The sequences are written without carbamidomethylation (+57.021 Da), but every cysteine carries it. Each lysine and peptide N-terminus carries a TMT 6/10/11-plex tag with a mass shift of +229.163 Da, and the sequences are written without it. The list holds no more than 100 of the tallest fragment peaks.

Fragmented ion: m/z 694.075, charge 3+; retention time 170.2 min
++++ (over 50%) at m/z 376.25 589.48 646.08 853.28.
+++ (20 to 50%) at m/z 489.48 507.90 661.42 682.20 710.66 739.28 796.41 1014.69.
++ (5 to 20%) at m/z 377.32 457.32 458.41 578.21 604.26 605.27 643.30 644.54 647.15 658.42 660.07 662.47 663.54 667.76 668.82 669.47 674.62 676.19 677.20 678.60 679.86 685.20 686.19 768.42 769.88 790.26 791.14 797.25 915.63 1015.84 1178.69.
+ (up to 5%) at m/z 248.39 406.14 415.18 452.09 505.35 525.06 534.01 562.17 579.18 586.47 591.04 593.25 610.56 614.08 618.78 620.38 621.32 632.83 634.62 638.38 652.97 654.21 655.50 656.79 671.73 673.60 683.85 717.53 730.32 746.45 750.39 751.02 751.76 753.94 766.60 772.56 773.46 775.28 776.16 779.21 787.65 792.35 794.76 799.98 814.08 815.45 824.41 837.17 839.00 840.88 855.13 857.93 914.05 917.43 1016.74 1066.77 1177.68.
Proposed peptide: NLPTIFVYLEGDIK (confident, 99%)
Modifications: only the fixed ones
Elemental formula: C93[13C]8H160N18[15N]2O26
Intensity explained: 63%
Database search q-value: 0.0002
Protein match: Phosducin-like protein 3 (PDCL3, Q9H2J4)
Position in protein: 162-175
Species: Homo sapiens
Precursor neutral mass: 2079.203 Da
Order not fixed by the main ion series: N1-L2, P3-T4
Peak assignments: 376.25 (y1) | 377.32 (y1 isotope) | 457.32 (b2) | 458.41 (b6++) | 489.48 (y2) | 507.90 (b7++) | 589.48 (b8++) | 604.26 (y3) | 605.27 (y3 isotope) | 643.30 (y4-H2O) | 646.08 (b9++) | 655.50 (b4) | 661.42 (y4) | 662.47 (y4 isotope) | 710.66 (b10++) | 739.28 (b11++) | 768.42 (b5) | 790.26 (y5) | 796.41 (b12++) | 853.28 (b13++) | 915.63 (b6) | 1014.69 (b7) | 1015.84 (b7 isotope) | 1177.68 (b8)

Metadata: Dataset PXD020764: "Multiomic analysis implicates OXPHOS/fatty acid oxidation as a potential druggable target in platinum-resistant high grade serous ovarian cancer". Species sampled: Homo sapiens. The sample: material: cells; health: high grade serous ovarian cancer; extract: acetyl-lysine peptide enrichment (acetylome); multiplexed conditions: cell line pairs (platinum-sensitive and resistant), carboplatin 8 h, 24 h or vehicle, plus bridge channel. Protease for the digest: trypsin. Peptides were fragmented with CID and the spectra were recorded on Orbitrap Fusion. Expect fragment mass errors of up to 0.5 m/z.